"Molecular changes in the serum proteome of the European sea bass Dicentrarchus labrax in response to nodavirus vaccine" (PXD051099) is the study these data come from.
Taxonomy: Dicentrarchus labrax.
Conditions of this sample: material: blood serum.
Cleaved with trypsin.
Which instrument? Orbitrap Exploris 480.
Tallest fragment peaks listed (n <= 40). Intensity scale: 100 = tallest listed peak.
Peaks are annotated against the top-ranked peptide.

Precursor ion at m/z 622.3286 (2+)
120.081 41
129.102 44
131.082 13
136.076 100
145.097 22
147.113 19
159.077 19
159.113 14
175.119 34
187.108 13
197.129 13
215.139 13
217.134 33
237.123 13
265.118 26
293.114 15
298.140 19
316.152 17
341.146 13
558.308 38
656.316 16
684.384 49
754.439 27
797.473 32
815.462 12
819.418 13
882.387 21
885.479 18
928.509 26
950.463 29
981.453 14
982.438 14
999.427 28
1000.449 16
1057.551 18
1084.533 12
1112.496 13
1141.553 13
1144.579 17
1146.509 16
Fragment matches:
y1: 175.119
y5: 684.384
y6: 797.473
y7: 928.509
y8: 1057.551
y9: 1144.579
b2: 187.108
b3: 316.152
b3-H2O: 298.140
a2: 159.113
F immonium: 120.081
Best match: VSEMISFFKR 0.99
Modifications: none
Chemical formula: C57H90N14O15S
Monoisotopic mass: 1242.6431 Da
Mass error: -0.3 ppm
Explained intensity: 30%
Bonds covered: 6 of 9
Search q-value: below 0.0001
Protein match: C3/C5 convertase (si:ch1073-280e3.1, A0A8C4IF69)
Protein positions: 408-417
Species: Dicentrarchus labrax
Order not fixed by the main ion series: S6-K9